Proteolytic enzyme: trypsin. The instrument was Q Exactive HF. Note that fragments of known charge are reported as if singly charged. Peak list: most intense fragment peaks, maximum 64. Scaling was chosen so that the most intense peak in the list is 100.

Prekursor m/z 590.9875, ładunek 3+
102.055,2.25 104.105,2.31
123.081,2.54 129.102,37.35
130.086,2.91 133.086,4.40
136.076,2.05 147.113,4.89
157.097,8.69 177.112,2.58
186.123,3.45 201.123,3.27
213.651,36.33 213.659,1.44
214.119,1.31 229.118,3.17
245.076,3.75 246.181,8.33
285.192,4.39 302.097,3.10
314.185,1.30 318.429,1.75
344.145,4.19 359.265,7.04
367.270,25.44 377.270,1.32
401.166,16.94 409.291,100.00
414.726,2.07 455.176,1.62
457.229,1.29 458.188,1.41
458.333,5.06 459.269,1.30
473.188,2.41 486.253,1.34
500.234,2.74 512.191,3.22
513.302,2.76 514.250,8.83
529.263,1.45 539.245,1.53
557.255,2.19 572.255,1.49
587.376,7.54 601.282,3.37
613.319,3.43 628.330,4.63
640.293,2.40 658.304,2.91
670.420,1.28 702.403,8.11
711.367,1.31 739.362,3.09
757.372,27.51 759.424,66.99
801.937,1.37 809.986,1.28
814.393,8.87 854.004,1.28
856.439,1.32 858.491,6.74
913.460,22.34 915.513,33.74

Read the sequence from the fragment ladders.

Neutral mass 1769.941 Da (precursor m/z 590.9875, 3+).

We read the y series from the C-terminus, starting from water plus a proton (19.018):
y1 147.113: +128.095 = K
y2 246.181: +99.068 = V
y3 359.265: +113.084 = L/I
y4 458.333: +99.068 = V
y5 587.376: +129.043 = E
y6 702.403: +115.027 = D
y7 759.424: +57.021 = G
y8 858.491: +99.067 = V
y9 915.513: +57.022 = G
Whole peptide (MH+) minus the last y ion: 855.43 = residues left unassigned

b series from the N-terminal end, starting value H+ (1.007):
b? 157.097: +156.090 = a gap that could be R, or G + V
b? 285.192: +128.095 = K
b? 513.302: +228.110 = a gap that could be D + L/I, or E + V, or M + P
b? 628.330: +115.028 = D
b? 757.372: +129.042 = E
b? 856.439: +99.067 = V
b? 913.460: +57.021 = G

What the steps support is <gap 156.090>K<gap 228.110>DEVGVGDEVLVK; they leave the rest open. Leu and Ile weigh the same, so both are written L.

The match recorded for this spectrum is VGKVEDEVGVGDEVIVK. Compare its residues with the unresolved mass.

Gap 156.090 -> VG (156.090)
Gap 228.110 -> VE (228.111)
The peptide's calculated mass is 1769.941 Da.

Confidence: very strong
Fragment matches: 102.06 is immonium E; 129.10 is a2; 130.09 is y1-NH3; 147.11 is y1; 157.10 is b2; 186.12 is GK internal; 201.12 is VE-CO internal; 214.12 is GVG internal; 229.12 is VE internal; 245.08 is ED internal; 246.18 is y2; 285.19 is b3; 302.10 is GDE internal; 344.15 is VED internal; 359.27 is y3; 401.17 is DEVG internal; 457.23 is DEVI internal; 458.33 is y4; 473.19 is VEDE internal; 513.30 is b5; 587.38 is y5; 628.33 is b6; 702.40 is y6; 739.36 is b7-H2O; 757.37 is b7; 759.42 is y7; 856.44 is b8; 858.49 is y8; 913.46 is b9; 915.51 is y9